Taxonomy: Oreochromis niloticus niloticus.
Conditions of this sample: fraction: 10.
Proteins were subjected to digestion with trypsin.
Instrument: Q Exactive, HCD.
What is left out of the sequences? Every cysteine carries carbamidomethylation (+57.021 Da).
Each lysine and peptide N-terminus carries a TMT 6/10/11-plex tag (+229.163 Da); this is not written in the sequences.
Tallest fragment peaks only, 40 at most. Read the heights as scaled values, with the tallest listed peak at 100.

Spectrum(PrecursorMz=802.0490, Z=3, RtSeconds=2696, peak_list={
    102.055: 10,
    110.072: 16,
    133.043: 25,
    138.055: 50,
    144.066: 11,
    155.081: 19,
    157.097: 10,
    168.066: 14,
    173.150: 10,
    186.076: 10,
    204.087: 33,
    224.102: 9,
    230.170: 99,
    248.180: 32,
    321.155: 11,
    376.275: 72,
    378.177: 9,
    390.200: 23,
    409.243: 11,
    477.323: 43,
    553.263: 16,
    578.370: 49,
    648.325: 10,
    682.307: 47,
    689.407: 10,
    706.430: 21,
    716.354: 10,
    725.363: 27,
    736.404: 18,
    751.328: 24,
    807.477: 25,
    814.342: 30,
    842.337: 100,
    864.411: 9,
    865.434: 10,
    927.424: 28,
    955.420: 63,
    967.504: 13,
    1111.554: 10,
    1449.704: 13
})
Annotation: 376.275 -> y1; 477.323 -> y2; 578.370 -> y3; 706.430 -> y4; 807.477 -> y5; 967.504 -> y6; 1111.554 -> y8; 648.325 -> y10 2+; 725.363 -> y12 2+; 390.200 -> b1; 553.263 -> b2; 682.307 -> b3; 842.337 -> b4; 955.420 -> b5; 689.407 -> y4-NH3; 716.354 -> y12-H2O 2+; 814.342 -> a4; 927.424 -> a5; 155.081 -> int PG; 102.055 -> E immonium; 133.043 -> C(cam) immonium; 230.170 -> whole tag
Proposed peptide: CYECIPGPSGSCTQTTK, 99%
Modified residues: only the fixed ones | Chemical formula: C94[13C]8H164N24[15N]2O34S3 | Theoretical neutral mass: 2403.1274 Da | Precursor error: -0.9 ppm | Explained intensity: 71% | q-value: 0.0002 | Protein match: Urokinase plasminogen activator surface receptor-like (LOC102083292, A0A669F095) | Residues: 55-71